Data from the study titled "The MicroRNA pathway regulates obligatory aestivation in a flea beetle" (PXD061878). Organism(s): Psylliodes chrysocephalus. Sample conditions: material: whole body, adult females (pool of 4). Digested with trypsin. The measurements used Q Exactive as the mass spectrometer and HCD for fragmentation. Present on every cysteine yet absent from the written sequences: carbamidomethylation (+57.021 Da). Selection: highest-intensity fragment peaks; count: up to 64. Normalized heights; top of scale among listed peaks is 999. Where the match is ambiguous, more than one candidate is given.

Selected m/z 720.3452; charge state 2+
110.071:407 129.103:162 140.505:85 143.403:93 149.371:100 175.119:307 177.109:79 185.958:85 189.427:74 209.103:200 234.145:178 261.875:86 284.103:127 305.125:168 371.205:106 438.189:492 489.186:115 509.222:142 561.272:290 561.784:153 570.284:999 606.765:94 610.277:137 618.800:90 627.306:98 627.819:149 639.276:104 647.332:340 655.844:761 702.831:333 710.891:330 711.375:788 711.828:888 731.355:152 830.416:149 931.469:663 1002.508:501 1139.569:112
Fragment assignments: y2 +SK 234.145 | y3 +H 371.205 | y6 +TVC 731.355 | y7 +V 830.416 | y8 +T 931.469 | y9 +A 1002.508 | y10 +H 1139.569 | y10 2+ 570.284 | y11 2+ +N 627.306 | b3 +WNH 438.189 | b4 +A 509.222 | b5 +T 610.277 | y1-H2O 129.103 | y10-H2O 2+ 561.272 | y11-NH3 2+ 618.800 | b2-NH3 284.103 | precursor-NH3 2+ 711.828 | internal-HA 209.103 | imm H 110.071
Putative IDs: {"WNHATVTVCHSK": "99%"}
Formula: C62H94N20O18S
Explained intensity: 58%
Cleavages seen: 8 of 11
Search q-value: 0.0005
Protein: C-1-tetrahydrofolate synthase, cytoplasmic (PSYICH_LOCUS15104, A0A9P0GLG2)
Position in protein: 217-228
Species: Psylliodes chrysocephalus
Measured neutral mass: 1438.676 Da
Residues whose order the peaks leave open: T7-C9, S11-K12